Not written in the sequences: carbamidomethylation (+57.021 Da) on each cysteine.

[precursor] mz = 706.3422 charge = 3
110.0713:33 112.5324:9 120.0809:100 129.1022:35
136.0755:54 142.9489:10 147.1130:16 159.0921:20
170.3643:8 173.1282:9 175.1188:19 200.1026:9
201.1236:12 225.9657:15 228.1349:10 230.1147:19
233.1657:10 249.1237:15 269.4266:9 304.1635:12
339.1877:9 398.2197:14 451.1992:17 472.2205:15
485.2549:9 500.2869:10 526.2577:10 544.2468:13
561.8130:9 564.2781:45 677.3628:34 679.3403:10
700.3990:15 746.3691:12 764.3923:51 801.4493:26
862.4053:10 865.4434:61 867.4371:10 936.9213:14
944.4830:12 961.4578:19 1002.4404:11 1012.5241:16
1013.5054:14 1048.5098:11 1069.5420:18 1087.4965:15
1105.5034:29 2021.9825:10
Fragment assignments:
mz,ion
110.0713,imm(H)
120.0809,imm(F)
173.1282,SL-CO internal
175.1188,y1
201.1236,SL internal
233.1657,a2
249.1237,FT internal
304.1635,y2
339.1877,y5^2+
398.2197,b3
451.1992,y3
472.2205,b10-H2O^2+
485.2549,b4
500.2869,y4-CH4SO
526.2577,y9-H2O^2+
544.2468,b12-H2O^2+
564.2781,y4
677.3628,y5
700.3990,y6-CH4SO
746.3691,b7
764.3923,y6
801.4493,y7-CH4SO
865.4434,y7
961.4578,b10
1012.5241,y8
1069.5420,y9
1087.4965,b12-H2O
1105.5034,b12
Best candidate: IFHSFGGGTGSGFTSLLM(ox)ER
ID confidence: almost certain, 99%
Calculated mass: 2116.0048 Da; Matched intensity: 66%; Backbone bonds with an ion: 13 of 19; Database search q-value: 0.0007; Residues whose order the peaks leave open: I1-H3, F5-G7, G8-G10

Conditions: Organism of origin: Scophthalmus maximus. Conditions of this sample: material: liver lipid droplets; time: 48 hours post-injection; treatment: PBS injection (control). The digest was prepared with trypsin. MS instrument: Q Exactive HF | fragmentation: HCD.